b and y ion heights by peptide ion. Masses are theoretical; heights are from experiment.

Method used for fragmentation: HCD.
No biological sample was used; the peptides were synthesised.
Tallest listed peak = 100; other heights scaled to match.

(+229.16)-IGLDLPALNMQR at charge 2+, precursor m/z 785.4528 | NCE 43
175.119 49 y1; 303.178 7 y2
343.254 28 b1; 400.276 28 b2
434.218 9 y3; 513.360 12 b3
628.387 100 b4; 661.345 5 y5
741.471 44 b5; 829.435 28 y7
838.524 5 b6; 909.561 21 b7
942.519 60 y8; 1022.645 5 b8
1057.546 5 y9; 1227.651 14 y11

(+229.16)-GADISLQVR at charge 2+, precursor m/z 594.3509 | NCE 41
175.119 67 y1; 274.187 11 y2
287.192 12 b1; 358.229 11 b2
402.246 5 y3; 473.256 100 b3
515.330 7 y4; 586.340 39 b4
602.362 12 y5; 673.372 88 b5
715.446 72 y6; 786.456 30 b6
830.473 9 y7; 901.510 6 y8
914.514 21 b7

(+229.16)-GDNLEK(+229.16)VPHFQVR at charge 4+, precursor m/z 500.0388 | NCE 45
175.119 34 y1; 274.187 7 y2
287.192 7 b1; 343.690 14 y5++
392.217 2 y6++; 402.219 47 b2
516.262 100 b3; 549.314 54 y4
558.327 67 b6++; 607.861 10 b7++
620.380 1 y8++; 629.346 31 b4
686.373 24 y5; 758.388 25 b5
783.426 40 y6; 882.494 2 y7

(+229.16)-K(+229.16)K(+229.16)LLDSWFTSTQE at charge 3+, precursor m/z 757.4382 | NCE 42
148.060 8 y1; 276.119 4 y2
294.218 1 b1++; 377.167 1 y3
472.847 6 b2++; 529.389 10 b3++
585.931 10 b4++; 587.428 6 b1
643.444 100 b5++; 686.960 42 b6++
780.000 19 b7++; 853.534 6 b8++
1285.881 2 b5

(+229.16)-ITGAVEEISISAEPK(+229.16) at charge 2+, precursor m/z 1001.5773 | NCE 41
343.254 31 b1; 376.276 17 y1
444.302 13 b2; 473.328 100 y2
501.323 18 b3; 572.361 32 b4
602.371 5 y3; 671.429 16 b5
673.408 4 y4; 760.440 7 y5
800.472 15 b6; 873.524 2 y6
929.514 20 b7; 960.556 3 y7
1042.598 6 b8; 1129.630 4 b9

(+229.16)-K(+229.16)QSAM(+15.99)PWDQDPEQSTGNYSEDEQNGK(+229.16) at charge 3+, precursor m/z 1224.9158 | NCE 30
376.276 8 y1; 433.297 16 y2
437.282 8 b4++; 510.799 14 b5++
547.340 16 y3; 587.428 8 b1
652.365 5 b7++; 675.399 14 y4
709.879 43 b8++; 715.487 5 b2
773.908 5 b9++; 804.441 19 y5
829.379 3 y13++; 831.422 100 b10++
873.556 14 b4; 919.468 22 y6
944.469 14 b12++; 1006.456 27 y16++
1008.498 14 b13++; 1020.591 24 b5
1048.511 11 y7; 1052.015 5 b14++
1102.538 5 b15++; 1135.543 30 y8
1298.606 14 y9; 1327.078 3 y21++
1412.649 5 y10; 1418.750 8 b8
1469.671 11 y11; 1570.718 8 y12
1657.750 5 y13; 1661.836 8 b10

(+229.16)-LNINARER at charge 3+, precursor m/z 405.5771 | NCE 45
175.119 100 y1; 266.154 3 y4++
304.162 22 y2; 323.175 2 y5++
343.254 85 b1; 379.717 3 y6++
436.738 5 y7++; 457.297 95 b2
531.300 2 y4; 570.381 5 b3
645.343 3 y5; 684.424 3 b4
758.427 2 y6

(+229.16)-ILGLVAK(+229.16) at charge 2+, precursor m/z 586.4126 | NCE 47
330.236 1 y4++; 343.254 100 b1
376.276 60 y1; 447.313 61 y2
456.338 33 b2; 513.360 66 b3
546.381 26 y3; 626.444 42 b4
659.465 6 y4; 716.487 20 y5
725.512 17 b5; 796.549 4 b6
829.571 18 y6

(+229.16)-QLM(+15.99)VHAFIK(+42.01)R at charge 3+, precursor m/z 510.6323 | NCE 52
120.081 10 imm F; 175.119 32 y1
345.224 7 y2; 358.229 100 b1
407.240 2 y6++; 427.741 1 b5++
458.309 7 y3; 471.313 63 b2
605.377 12 y4; 618.348 10 b3
676.414 19 y5; 717.417 2 b4
813.473 3 y6

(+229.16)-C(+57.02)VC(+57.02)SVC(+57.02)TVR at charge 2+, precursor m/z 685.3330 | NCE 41
175.119 100 y1; 268.136 7 y4++
274.187 32 y2; 375.235 5 y3
390.201 24 b1; 489.269 12 b2
535.266 4 y4; 634.334 4 y5
649.300 15 b3; 721.366 7 y6
736.332 27 b4; 835.400 11 b5
881.397 8 y7; 980.465 8 y8
995.431 6 b6; 1096.479 2 b7

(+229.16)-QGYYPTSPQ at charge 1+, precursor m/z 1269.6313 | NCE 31
147.076 2 y1; 244.129 20 y2
331.161 6 y3; 358.229 15 b1
415.250 16 b2; 529.262 11 y5
578.314 81 b3; 692.325 7 y6
741.377 100 b4; 838.430 4 b5
939.477 23 b6; 1026.509 30 b7

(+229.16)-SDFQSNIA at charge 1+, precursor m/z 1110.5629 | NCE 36
317.202 14 b1; 432.229 100 b2
579.298 29 b3; 707.356 34 b4
794.388 19 b5; 908.431 31 b6
1021.515 3 b7

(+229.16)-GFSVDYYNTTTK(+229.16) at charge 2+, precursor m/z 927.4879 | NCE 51
287.192 100 b1; 376.276 23 y1
434.260 63 b2; 477.323 13 y2
521.292 63 b3; 578.371 4 y3
620.361 12 b4; 679.419 2 y4
735.387 99 b5; 898.451 5 b6
1061.514 1 b7

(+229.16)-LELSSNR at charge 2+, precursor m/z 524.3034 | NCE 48
175.119 71 y1; 289.162 8 y2
343.254 38 b1; 376.194 8 y3
463.226 10 y4; 472.297 100 b2
576.310 25 y5; 585.381 32 b3
672.413 19 b4; 705.353 9 y6
759.445 3 b5